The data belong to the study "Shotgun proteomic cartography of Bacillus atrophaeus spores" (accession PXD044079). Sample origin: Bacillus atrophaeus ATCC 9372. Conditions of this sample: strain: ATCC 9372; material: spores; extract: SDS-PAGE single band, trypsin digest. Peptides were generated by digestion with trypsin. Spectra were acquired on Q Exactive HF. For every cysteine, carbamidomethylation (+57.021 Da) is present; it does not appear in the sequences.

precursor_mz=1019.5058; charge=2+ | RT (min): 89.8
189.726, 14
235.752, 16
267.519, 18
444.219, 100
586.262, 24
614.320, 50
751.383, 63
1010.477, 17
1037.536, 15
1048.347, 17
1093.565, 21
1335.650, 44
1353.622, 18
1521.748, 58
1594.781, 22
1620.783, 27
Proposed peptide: GSICVSVNEELVHGIPGDR [fairly confident]
Mods: only the fixed ones
Chemical formula: C85H140N26O30S
Precursor mass error: +1.0 ppm
Intensity explained: 72%
Cleavages seen: 5 of 18
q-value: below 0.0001
Organism: Bacillus atrophaeus
Residues the ladder does not order: G1-V5, S6-V7, N8-V12, G14-I15, P16-R19
Interpreted peaks: 444.219 -> y4 | 614.320 -> y6 +GI | 751.383 -> y7 +H | 1335.650 -> y12 | 1521.748 -> y14 +SV | 1594.781 -> b15 | 586.262 -> b6-H2O | 1010.477 -> prec-H2O²⁺